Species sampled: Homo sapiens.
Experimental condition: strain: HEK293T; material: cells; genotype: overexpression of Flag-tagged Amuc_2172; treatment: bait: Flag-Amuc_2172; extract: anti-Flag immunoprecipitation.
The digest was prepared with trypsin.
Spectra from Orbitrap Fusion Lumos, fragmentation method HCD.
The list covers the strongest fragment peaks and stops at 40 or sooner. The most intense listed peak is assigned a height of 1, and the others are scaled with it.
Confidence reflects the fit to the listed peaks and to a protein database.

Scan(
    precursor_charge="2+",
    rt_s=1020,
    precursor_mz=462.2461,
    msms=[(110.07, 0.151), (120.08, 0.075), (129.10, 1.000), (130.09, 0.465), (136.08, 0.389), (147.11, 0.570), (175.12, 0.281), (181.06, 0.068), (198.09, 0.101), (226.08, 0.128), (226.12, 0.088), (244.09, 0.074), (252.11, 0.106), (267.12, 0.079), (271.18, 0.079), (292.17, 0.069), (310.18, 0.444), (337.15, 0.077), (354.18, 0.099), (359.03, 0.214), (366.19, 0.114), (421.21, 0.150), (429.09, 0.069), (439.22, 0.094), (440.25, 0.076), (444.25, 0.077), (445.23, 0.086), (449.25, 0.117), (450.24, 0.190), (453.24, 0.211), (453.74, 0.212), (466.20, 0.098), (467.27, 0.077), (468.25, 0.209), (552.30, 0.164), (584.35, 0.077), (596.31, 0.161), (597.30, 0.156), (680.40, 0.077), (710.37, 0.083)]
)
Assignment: KELNEYK
How sure: uncertain
Next best: ENKEYLK, outside chance
The evidence is split between these peptides.
Assignments, taking the likeliest candidate: 129.10 -> y1-H2O, 147.11 -> y1, 130.09 -> y1-NH3, 310.18 -> y2, 136.08 -> immonium Y, 453.74 -> p-NH3++, 453.24 -> p-H2O++, 468.25 -> b4-NH3, 596.31 -> b5-H2O, 597.30 -> b5-NH3, 421.21 -> y3-H2O, 226.08 -> int NE-H2O, 439.22 -> y3, 467.27 -> b4-H2O, 244.09 -> int NE, 292.17 -> y2-H2O